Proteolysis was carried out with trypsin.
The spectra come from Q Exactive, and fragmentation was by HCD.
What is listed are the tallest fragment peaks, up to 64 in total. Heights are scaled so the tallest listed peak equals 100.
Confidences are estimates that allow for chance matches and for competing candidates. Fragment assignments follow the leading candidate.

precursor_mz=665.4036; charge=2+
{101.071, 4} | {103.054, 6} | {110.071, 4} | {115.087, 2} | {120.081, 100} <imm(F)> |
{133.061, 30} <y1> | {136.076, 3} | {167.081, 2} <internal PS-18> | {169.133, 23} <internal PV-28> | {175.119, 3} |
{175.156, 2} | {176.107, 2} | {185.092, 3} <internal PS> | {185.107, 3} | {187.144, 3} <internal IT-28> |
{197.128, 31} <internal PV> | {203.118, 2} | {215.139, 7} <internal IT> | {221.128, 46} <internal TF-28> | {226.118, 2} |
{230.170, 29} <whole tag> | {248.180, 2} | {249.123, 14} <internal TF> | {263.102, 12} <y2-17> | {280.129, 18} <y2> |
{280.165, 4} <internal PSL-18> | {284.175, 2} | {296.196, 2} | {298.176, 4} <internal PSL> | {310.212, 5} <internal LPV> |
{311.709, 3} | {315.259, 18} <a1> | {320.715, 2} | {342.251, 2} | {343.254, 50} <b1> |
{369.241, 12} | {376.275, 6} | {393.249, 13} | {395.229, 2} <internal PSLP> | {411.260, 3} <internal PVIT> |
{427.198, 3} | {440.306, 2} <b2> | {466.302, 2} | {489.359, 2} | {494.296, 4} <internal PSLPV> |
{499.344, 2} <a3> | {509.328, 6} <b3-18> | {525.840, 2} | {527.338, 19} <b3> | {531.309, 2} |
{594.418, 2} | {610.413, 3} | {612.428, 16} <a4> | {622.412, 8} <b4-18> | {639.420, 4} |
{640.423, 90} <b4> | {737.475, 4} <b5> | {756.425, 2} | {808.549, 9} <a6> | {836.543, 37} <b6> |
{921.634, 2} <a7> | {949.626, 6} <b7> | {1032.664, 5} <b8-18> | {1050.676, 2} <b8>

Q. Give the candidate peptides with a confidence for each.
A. (+229.16)-IPSLPVITFN (0.99)

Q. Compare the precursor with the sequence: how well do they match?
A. Error in ppm: +1.5 (calculated m/z 665.4026).